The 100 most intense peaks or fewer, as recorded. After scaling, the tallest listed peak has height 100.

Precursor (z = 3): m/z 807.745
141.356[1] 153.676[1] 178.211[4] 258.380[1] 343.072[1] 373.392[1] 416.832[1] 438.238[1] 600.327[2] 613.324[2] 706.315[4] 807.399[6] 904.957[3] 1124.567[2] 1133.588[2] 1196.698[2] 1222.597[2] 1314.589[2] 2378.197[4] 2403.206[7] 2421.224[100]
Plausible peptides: {"RDLIDTVTERPTTTTETQTSR": 0.60}
Neutral mass: 2420.213 Da
Fragment annotation: 600.327 b10²⁺ | 613.324 b5 | 904.957 y16²⁺ | 1124.567 y20-NH3²⁺ | 1222.597 y11 | 2421.224 prec

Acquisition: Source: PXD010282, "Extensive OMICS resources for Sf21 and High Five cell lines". The study covers Spodoptera frugiperda and Trichoplusia ni. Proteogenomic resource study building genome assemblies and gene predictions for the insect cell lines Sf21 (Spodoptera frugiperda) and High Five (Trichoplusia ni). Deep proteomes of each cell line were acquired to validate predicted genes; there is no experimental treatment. Experimental condition: strain: High Five; material: cells; extract: tryptic peptides, high pH reversed-phase prefractionated; method: MaxQuant Andromeda peak list, HCD FTMS. Digest: trypsin. Charge deconvolution was applied to those fragments whose charge was readable.